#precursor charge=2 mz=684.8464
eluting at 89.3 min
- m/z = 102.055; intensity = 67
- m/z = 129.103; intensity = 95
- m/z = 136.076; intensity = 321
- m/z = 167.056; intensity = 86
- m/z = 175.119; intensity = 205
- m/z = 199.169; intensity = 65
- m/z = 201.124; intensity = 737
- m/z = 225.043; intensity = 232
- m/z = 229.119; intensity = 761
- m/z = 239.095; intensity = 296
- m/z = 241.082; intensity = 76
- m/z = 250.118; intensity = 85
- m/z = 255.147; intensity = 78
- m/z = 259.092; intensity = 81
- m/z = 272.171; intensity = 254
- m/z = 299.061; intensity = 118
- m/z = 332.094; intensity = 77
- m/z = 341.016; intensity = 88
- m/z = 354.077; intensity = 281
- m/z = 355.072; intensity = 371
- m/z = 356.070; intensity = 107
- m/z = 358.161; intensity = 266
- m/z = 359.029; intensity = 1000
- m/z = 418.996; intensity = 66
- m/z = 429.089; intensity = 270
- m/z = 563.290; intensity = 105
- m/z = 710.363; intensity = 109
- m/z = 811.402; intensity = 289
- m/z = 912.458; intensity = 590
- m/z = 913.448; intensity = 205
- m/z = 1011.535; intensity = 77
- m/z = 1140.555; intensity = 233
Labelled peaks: 175.119 -> y1 | 272.171 -> y2 | 563.290 -> y4 | 710.363 -> y5 | 811.402 -> y6 | 912.458 -> y7 | 1011.535 -> y8 | 1140.555 -> y9 | 229.119 -> b2 | 358.161 -> b3 | 255.147 -> y2-NH3 | 201.124 -> a2 | 241.082 -> internal EE-H2O | 259.092 -> internal EE | 102.055 -> immonium E | 136.076 -> immonium Y
Best candidate: VEEVTTFYQPR (confidence 99%)
Modified residues: none
Precursor mass error: +4.5 ppm
Intensity explained: 55%
Bonds covered: 8 of 10
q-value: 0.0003
Order taken from the database: V1-E2, Y8-Q9

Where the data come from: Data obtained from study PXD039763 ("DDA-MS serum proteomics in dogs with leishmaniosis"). Material from Canis lupus familiaris was analysed. Sample details: material: serum; extract: SCX elution 100 mM NH4HCO3. Digested with trypsin. The instrument in this experiment was Q Exactive.